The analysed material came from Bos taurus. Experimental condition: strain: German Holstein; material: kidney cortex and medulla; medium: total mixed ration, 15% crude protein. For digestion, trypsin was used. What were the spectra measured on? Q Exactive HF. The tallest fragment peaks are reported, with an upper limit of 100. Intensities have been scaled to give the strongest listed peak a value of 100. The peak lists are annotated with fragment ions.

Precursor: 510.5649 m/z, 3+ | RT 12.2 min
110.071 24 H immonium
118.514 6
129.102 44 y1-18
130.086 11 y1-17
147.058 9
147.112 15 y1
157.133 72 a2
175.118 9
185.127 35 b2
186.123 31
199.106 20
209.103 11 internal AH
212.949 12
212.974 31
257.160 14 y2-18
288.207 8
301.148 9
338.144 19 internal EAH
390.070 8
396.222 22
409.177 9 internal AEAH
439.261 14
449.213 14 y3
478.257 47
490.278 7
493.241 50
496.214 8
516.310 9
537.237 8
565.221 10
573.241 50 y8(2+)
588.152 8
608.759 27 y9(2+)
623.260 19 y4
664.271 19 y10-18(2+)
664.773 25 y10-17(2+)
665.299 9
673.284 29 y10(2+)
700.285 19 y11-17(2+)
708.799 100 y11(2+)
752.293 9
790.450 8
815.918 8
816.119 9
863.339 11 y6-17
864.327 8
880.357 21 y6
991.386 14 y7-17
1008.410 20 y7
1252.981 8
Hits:
1) LAEAHQQEC(+71.04)C(+71.04)QK (secure, 99%)
Modifications: propionamide on C9 and propionamide on C10; Theoretical neutral mass: 1528.6762 Da; Error: -2.2 ppm; Matched intensity: 62%; Precursor neutral mass: 1528.673 Da; Stretches of unproven order: Q7-E8, C10-Q11